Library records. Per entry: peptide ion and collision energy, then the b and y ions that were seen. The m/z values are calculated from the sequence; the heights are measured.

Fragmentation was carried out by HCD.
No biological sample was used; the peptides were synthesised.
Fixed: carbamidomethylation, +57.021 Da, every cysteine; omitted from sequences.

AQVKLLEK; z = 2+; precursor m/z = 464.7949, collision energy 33
147.11 [0.76] (y1)
200.10 [1.00] (b2)
276.16 [0.23] (y2)
299.17 [0.15] (b3)
365.25 [0.03] (y6²⁺)
389.24 [0.31] (y3)
427.27 [0.06] (b4)
429.28 [0.06] (y7²⁺)
502.32 [0.45] (y4)
540.35 [0.18] (b5)
630.42 [0.56] (y5)
653.43 [0.12] (b6)
729.49 [0.83] (y6)
782.48 [0.07] (b7)

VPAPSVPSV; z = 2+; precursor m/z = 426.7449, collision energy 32
118.09 [0.64] (y1)
197.13 [0.41] (b2)
205.12 [0.36] (y2)
268.17 [0.29] (b3)
302.17 [0.97] (y3)
365.22 [0.22] (b4)
452.25 [0.68] (b5)
551.32 [1.00] (b6)
735.40 [0.14] (b8)

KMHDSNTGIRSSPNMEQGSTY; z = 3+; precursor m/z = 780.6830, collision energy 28
182.08 [0.36] (y1)
283.13 [0.59] (y2)
357.16 [0.02] (b6²⁺)
370.16 [0.05] (y3)
397.20 [0.05] (b3)
427.18 [0.03] (y4)
512.23 [0.09] (b4)
555.24 [0.09] (y5)
570.78 [0.04] (b10²⁺)
614.30 [0.02] (b11²⁺)
657.81 [0.19] (b12²⁺)
684.28 [0.03] (y6)
706.34 [0.03] (b13²⁺)
713.30 [0.02] (b6)
763.36 [0.72] (b14²⁺)
763.85 [0.40] (y14²⁺)
814.35 [0.02] (b7)
828.88 [0.63] (b15²⁺)
893.40 [1.00] (b16²⁺)
957.43 [0.59] (b17²⁺)
985.94 [0.50] (b18²⁺)
1029.46 [0.32] (b19²⁺)
1079.98 [0.11] (b20²⁺)

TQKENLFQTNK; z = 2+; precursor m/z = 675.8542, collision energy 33
147.11 [0.51] (y1)
230.11 [1.00] (b2)
261.16 [0.40] (y2)
358.21 [0.11] (b3)
362.20 [0.66] (y3)
487.25 [0.28] (b4)
490.26 [0.30] (y4)
561.30 [1.00] (y9²⁺)
601.29 [0.06] (b5)
625.33 [0.09] (y10²⁺)
637.33 [0.57] (y5)
714.38 [0.21] (b6)
750.41 [0.21] (y6)
861.45 [0.17] (b7)
864.46 [0.62] (y7)
989.51 [0.11] (b8)
993.50 [0.94] (y8)
1090.55 [0.06] (b9)
1121.59 [0.96] (y9)

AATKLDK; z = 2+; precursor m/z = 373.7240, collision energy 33
143.08 [0.44] (b2)
147.11 [0.83] (y1)
244.13 [0.15] (b3)
262.14 [0.64] (y2)
302.69 [0.27] (y5²⁺)
338.21 [0.38] (y6²⁺)
375.22 [1.00] (y3)
485.31 [0.16] (b5)
503.32 [0.49] (y4)
600.34 [0.08] (b6)
604.37 [0.89] (y5)
675.40 [0.39] (y6)

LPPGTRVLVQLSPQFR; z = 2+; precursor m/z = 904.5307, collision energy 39
175.12 [1.00] (y1)
211.14 [0.48] (b2)
547.30 [0.44] (y4)
622.37 [0.13] (b6)
634.33 [0.31] (y5)
721.44 [0.09] (b7)
747.41 [0.19] (y6)
817.47 [0.10] (b15²⁺)
847.99 [0.39] (y15²⁺)
875.47 [0.31] (y7)
974.54 [0.27] (y8)
1061.65 [0.14] (b10)
1087.63 [0.48] (y9)
1174.73 [0.13] (b11)
1186.69 [0.29] (y10)
1261.76 [0.18] (b12)

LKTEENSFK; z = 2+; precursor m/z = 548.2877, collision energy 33
147.11 [0.39] (y1)
242.19 [0.17] (b2)
294.18 [0.08] (y2)
343.23 [0.03] (b3)
381.21 [0.09] (y3)
491.75 [0.26] (y8²⁺)
495.26 [0.11] (y4)
624.30 [0.12] (y5)
753.34 [0.17] (y6)
802.39 [0.03] (b7)
854.39 [1.00] (y7)
949.46 [0.33] (b8)
982.48 [0.06] (y8)

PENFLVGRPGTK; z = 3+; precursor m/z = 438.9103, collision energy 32
147.11 [0.28] (y1)
227.10 [0.37] (b2)
248.16 [0.03] (y2)
308.18 [0.06] (y6²⁺)
341.15 [0.36] (b3)
357.72 [0.17] (y7²⁺)
402.23 [0.18] (y4)
414.26 [0.07] (y8²⁺)
457.25 [0.03] (b8²⁺)
487.79 [0.07] (y9²⁺)
488.21 [0.34] (b4)
544.81 [0.10] (y10²⁺)
558.34 [0.03] (y5)
601.30 [0.11] (b5)
609.34 [0.13] (y11²⁺)
615.36 [0.91] (y6)
714.43 [1.00] (y7)
827.51 [0.40] (y8)
974.58 [0.09] (y9)

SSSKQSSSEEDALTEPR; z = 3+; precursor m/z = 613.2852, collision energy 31
175.07 [0.13] (b2)
175.12 [0.09] (y1)
251.63 [0.02] (y4²⁺)
272.17 [0.69] (y2)
308.18 [0.03] (y5²⁺)
390.20 [0.03] (b4)
401.21 [0.18] (y3)
454.70 [0.03] (b9²⁺)
502.26 [1.00] (y4)
518.26 [0.11] (b5)
519.22 [0.04] (b10²⁺)
576.74 [0.15] (b11²⁺)
605.29 [0.11] (b6)
612.25 [0.04] (b12²⁺)
615.35 [0.61] (y5)
686.38 [0.32] (y6)
692.32 [0.08] (b7)
719.32 [0.01] (b14²⁺)
779.35 [0.06] (b8)
801.41 [0.33] (y7)
832.39 [0.02] (y15²⁺)
908.40 [0.08] (b9)
930.45 [0.14] (y8)
1037.44 [0.03] (b10)
1059.50 [0.02] (y9)
1146.53 [0.01] (y10)
1152.47 [0.04] (b11)
1223.50 [0.06] (b12)

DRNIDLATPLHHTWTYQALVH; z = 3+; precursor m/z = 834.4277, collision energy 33
156.08 [1.00] (y1)
255.15 [0.23] (y2)
272.14 [0.02] (b2)
368.23 [0.04] (y3)
386.18 [0.01] (b3)
439.27 [0.03] (y4)
450.23 [0.02] (b8²⁺)
499.26 [0.03] (b4)
614.29 [0.16] (b5)
623.83 [0.04] (b11²⁺)
628.31 [0.03] (y10²⁺)
692.36 [0.04] (b12²⁺)
696.84 [0.01] (y11²⁺)
727.37 [0.04] (b6)
730.39 [0.02] (y6)
742.88 [0.05] (b13²⁺)
798.41 [0.05] (b7)
831.44 [0.02] (y7)
835.92 [0.02] (b14²⁺)
886.45 [0.02] (b15²⁺)
899.46 [0.08] (b8)
967.98 [0.03] (b16²⁺)
1017.52 [0.02] (y8)
1032.01 [0.05] (b17²⁺)
1067.53 [0.05] (b18²⁺)
1109.59 [0.08] (b10)
1115.57 [0.02] (y19²⁺)
1118.56 [0.02] (y9)
1246.65 [0.06] (b11)